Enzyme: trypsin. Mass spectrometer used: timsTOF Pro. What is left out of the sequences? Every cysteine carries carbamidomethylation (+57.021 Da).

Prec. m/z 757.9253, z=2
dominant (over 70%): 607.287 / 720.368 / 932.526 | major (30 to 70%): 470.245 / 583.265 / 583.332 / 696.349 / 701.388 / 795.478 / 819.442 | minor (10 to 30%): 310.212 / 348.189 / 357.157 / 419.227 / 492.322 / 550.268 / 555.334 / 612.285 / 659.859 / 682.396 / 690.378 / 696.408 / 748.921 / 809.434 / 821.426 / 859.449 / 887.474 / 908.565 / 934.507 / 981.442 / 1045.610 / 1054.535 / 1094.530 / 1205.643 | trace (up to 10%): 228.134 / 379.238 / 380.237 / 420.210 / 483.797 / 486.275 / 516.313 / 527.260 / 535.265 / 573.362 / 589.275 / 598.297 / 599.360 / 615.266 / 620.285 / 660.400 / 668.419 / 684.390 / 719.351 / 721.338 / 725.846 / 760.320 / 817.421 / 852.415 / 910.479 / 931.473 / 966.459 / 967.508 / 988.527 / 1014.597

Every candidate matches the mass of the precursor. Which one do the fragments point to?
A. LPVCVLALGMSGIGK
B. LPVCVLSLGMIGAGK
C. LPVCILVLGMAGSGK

Option C.

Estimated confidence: 99%
Assignments:
310.212 b3
348.189 y4
357.157 internal PVC
419.227 y5
470.245 b4
486.275 internal VCIL
550.268 y6
555.334 a5
583.332 b5
589.275 y7-H2O
607.287 y7
668.419 a6
682.396 internal PVCILV
696.408 b6
701.388 y14++
720.368 y8
748.921 prec-H2O++
795.478 b7
819.442 y9
908.565 b8
932.526 y10
1045.610 y11
1205.643 y12